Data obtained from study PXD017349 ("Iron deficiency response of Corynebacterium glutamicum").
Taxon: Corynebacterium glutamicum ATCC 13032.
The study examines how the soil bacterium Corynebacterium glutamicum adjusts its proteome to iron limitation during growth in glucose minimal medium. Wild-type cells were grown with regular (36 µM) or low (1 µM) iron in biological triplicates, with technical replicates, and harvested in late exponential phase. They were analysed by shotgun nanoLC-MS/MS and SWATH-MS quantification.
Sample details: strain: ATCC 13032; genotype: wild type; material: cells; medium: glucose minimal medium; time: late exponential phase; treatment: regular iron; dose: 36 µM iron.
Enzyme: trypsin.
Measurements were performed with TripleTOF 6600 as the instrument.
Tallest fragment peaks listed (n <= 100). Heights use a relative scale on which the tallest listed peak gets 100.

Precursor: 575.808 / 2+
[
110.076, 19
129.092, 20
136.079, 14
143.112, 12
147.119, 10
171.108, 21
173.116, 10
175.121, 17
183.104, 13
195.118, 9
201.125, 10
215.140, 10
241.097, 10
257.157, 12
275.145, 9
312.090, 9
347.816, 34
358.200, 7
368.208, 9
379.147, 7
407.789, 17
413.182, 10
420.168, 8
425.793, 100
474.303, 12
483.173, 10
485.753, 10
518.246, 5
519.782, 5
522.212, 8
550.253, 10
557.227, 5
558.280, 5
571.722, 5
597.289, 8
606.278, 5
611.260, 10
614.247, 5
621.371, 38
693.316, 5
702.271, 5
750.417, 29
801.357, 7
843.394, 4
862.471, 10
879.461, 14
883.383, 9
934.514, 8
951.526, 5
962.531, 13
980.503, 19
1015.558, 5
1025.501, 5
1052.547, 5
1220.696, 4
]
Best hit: VATEEFSLVR
Conf.: near certain, 99%
Not ruled out: none in contention
Mods: none
Elemental formula: C51H83N13O17
Monoisotopic mass: 1149.6030 Da
Bond coverage: 6 of 9
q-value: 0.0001
Protein: Short-chain dehydrogenases of various substrate specificities (Cgl2203, Q8NNJ5)
Observed mass: 1149.601 Da
Peak identities: [(175.121, "y1"), (257.157, "y2-NH3"), (474.303, "y4"), (621.371, "y5"), (750.417, "y6"), (879.461, "y7"), (980.503, "y8")]